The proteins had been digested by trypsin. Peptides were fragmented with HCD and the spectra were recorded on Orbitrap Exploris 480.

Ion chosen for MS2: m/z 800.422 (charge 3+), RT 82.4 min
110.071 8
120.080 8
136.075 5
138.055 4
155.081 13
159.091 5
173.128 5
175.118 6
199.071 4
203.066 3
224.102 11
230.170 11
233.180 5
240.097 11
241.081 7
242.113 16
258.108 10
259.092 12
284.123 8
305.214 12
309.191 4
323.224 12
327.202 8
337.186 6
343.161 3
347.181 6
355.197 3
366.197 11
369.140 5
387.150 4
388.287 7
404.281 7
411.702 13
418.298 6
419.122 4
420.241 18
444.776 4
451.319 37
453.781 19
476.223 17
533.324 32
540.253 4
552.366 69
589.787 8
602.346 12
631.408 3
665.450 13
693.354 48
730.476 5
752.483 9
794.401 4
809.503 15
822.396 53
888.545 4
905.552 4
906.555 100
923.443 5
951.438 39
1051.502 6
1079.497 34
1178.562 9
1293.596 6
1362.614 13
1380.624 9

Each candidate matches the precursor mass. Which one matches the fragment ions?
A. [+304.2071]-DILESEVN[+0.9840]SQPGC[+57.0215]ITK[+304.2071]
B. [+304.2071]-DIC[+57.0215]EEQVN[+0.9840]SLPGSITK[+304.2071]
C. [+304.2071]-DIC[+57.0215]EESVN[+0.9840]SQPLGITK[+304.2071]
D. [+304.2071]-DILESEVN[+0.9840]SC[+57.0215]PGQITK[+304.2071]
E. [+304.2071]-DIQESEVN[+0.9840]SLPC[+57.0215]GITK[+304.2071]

B fits best. Matched b and y ions by option: 5 for A, 16 for B, 8 for C, 5 for D and 5 for E.

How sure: 99%
What each peak is: 906.555 (y6), 552.366 (y2), 822.396 (b4), 693.354 (b3), 951.438 (b5), 451.319 (y1), 1079.497 (b6), 533.324 (b2), 453.781 (y6^2+), 420.241 (b1), 242.113 (int. PGS), 809.503 (y5), 665.450 (y3), 1362.614 (b9-H2O), 155.081 (int. PG), 305.214 (tag ion), 602.346 (y9-H2O^2+), 259.092 (int. EE), 240.097 (int. EQ-H2O), 224.102 (int. PGS-H2O), 258.108 (int. EQ), 1178.562 (b7), 752.483 (y4), 1380.624 (b9), 241.081 (int. EE-H2O), 1293.596 (b8), 1051.502 (a6), 369.140 (int. EEQ-H2O), 923.443 (a5), 444.776 (y6-H2O^2+), 419.122 (int. C[+57.0215]EE), 387.150 (int. EEQ), 888.545 (y6-H2O), 794.401 (a4), 203.066 (int. N[+0.9840]S), 355.197 (int. SLPG), 343.161 (int. QVN[+0.9840])